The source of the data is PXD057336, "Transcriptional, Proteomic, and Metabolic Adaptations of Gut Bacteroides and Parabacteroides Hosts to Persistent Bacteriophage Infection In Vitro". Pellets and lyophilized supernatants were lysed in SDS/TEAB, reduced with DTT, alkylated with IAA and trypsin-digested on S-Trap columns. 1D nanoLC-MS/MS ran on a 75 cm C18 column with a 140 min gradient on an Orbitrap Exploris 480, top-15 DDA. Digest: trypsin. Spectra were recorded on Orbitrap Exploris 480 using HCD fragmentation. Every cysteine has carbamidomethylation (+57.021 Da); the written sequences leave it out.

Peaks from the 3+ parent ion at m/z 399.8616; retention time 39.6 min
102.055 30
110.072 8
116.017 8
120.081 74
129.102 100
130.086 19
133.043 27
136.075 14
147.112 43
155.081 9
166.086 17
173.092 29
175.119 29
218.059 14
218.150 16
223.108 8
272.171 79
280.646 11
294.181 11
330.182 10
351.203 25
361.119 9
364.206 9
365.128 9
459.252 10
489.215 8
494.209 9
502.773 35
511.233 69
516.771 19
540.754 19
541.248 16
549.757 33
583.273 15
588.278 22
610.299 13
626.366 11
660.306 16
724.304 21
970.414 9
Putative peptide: VKACEVCGFK 99%
Chemical formula: C51H84N14O15S2
Share of listed intensity explained: 59%
Bond coverage: 7 of 9
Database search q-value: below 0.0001
Precursor neutral mass: 1196.563 Da
Order taken from the database: A3-E5
Assigned peaks:
| m/z | ion |
|---|---|
| 147.112 | y1+ |
| 294.181 | y2+ |
| 351.203 | y3+ |
| 511.233 | y4+ |
| 610.299 | y5+ |
| 970.414 | y8+ |
| 549.757 | y9++ |
| 588.278 | b5+ |
| 129.102 | y1-H2O+ |
| 130.086 | y1-NH3+ |
| 494.209 | y4-NH3+ |
| 540.754 | y9-H2O++ |
| 541.248 | y9-NH3++ |
| 361.119 | ACE internal |
| 365.128 | CGF internal |
| 489.215 | KACE internal |
| 102.055 | imm. E |
| 120.081 | imm. F |
| 133.043 | imm. C(cam) |